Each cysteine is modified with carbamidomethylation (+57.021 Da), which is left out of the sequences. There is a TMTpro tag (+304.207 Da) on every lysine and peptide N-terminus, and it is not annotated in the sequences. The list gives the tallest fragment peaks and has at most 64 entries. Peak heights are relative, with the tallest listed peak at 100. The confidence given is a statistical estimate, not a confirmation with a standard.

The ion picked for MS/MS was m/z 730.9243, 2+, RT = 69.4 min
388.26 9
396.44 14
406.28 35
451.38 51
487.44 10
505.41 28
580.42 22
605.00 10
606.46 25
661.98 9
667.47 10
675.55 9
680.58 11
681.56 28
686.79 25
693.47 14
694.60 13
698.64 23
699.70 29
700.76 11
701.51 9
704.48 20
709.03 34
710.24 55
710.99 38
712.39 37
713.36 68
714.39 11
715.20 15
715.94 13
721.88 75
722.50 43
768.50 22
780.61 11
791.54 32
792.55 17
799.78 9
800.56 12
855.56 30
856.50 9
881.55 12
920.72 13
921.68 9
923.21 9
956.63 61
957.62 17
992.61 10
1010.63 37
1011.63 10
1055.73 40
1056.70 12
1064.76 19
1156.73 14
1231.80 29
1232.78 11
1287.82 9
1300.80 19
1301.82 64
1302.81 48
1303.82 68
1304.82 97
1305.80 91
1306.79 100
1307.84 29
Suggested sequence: TVTSSTEK (0.99)
Molecular formula: C50[13C]14H111N11[15N]4O22; Backbone bonds with an ion: 7 of 7; Protein match: Rap guanine nucleotide exchange factor 6 (RAPGEF6, Q8TEU7); Residues: 1478-1485; Order not shown by the fragments: none
Annotated peaks: p-H2O^2 at 721.88; y6 at 956.63; y1 at 451.38; y7 at 1055.73; b7 at 1010.63; b1 at 406.28; y5 at 855.56; y3 at 681.56; b2 at 505.41; b3 at 606.46; y4 at 768.50; y2 at 580.42; y6 M+1 at 957.62; b4 at 693.47; b6 at 881.55; y7 M+1 at 1056.70; b5 at 780.61; b2-H2O at 487.44; b7 M+1 at 1011.63; b7-H2O at 992.61; y5 M+1 at 856.50; b4-H2O at 675.55

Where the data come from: The sample comes from Homo sapiens. Conditions of this sample: strain: HEK293A; material: cells; extract: streptavidin pulldown of biotinylated proteins; multiplexed conditions: Galphaq(Q209L)-TurboID, Galphaq(wild type)-TurboID, TurboID-CaaX control. The digesting enzyme was trypsin. These are CID spectra acquired on Orbitrap Fusion. The fragment scans are low resolution (about ±0.5 m/z).